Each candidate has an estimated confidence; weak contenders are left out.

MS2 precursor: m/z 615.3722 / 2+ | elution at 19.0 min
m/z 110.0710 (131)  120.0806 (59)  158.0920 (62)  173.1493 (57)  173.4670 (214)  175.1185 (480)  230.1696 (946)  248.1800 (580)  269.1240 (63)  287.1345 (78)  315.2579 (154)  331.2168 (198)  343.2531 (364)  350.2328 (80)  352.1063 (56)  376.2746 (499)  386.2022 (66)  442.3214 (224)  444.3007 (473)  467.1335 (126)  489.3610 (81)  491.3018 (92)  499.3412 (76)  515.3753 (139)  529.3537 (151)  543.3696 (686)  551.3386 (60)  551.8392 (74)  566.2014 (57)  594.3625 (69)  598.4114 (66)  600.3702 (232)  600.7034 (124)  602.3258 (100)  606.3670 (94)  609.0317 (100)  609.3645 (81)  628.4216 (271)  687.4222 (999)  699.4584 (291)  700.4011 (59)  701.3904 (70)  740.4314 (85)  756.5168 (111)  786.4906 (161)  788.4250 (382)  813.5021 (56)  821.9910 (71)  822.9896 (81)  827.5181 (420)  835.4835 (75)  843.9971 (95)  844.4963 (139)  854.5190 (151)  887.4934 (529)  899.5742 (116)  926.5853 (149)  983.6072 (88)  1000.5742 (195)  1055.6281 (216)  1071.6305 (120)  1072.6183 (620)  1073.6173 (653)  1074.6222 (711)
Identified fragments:
mz,ion
175.12,y1
602.33,y5
701.39,y6
788.43,y7
887.49,y8
343.25,b1
442.32,b2
529.35,b3
628.42,b4
699.46,b5
827.52,b6
926.59,b7
1055.63,b8
158.09,y1-NH3
287.13,y2-NH3
386.20,y3-NH3
315.26,a1
606.37,parent-H2O++
230.17,cleaved tag
Leading candidate: [TMT6plex]-LVSVAQVER
Certainty: 0.99
Monoisotopic mass: 1228.7342 Da

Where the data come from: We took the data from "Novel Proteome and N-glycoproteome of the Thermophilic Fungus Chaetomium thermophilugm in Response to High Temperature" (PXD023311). Origin (species): Thermochaetoides thermophila. The enzyme used for digestion was trypsin. For these measurements the instrument was Q Exactive Plus and fragmentation was done by HCD.